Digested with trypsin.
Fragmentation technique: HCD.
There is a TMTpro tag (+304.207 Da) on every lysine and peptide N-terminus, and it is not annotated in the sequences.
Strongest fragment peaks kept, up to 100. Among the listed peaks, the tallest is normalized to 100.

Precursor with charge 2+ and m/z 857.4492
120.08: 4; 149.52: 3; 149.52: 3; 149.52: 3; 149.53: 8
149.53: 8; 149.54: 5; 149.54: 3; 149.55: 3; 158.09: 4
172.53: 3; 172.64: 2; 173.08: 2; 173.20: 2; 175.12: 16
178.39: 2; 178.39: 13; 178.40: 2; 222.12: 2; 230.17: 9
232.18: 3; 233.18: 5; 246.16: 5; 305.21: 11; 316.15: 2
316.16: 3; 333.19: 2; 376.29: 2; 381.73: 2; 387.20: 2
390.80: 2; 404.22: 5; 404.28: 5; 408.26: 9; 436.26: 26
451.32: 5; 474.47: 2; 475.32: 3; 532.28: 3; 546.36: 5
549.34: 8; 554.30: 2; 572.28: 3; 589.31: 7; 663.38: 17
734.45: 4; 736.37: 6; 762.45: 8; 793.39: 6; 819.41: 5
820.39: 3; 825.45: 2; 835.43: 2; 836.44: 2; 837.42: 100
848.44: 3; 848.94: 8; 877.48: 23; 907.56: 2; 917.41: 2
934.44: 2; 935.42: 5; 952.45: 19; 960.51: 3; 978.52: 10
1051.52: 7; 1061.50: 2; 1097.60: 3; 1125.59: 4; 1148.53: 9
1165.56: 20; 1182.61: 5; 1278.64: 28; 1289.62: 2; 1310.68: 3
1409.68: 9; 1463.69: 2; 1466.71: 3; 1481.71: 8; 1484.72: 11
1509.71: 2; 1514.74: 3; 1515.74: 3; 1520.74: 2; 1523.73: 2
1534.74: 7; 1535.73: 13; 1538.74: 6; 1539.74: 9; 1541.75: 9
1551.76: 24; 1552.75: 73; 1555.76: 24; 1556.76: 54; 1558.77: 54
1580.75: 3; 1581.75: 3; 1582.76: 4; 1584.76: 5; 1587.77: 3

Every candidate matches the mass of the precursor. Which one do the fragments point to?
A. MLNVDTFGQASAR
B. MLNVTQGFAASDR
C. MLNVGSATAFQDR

Selected: A, MLNVDTFGQASAR. b and y ion matches: 21 for A, 9 for B and 9 for C.

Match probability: 99%
Explained peaks:
837.42: y8
1278.64: y12
436.26: b1
877.48: b5
1165.56: y11
952.45: y9
663.38: b3
175.12: y1
305.21: intact tag
978.52: b6
408.26: a1
1148.53: y11-NH3
549.34: b2
762.45: b4
848.94: precursor-NH3²⁺
1051.52: y10
589.31: y6
736.37: y7
246.16: y2
935.42: y9-NH3
1182.61: b8
819.41: y8-H2O
404.22: y4
120.08: F immonium
734.45: a4
1125.59: b7
158.09: y1-NH3
960.51: b6-H2O
820.39: y8-NH3
532.28: y5
316.16: y3-NH3
848.44: precursor-H2O²⁺
1310.68: b9
1097.60: a7
572.28: y6-NH3
387.20: y4-NH3
333.19: y3
934.44: y9-H2O
316.15: int(VDT)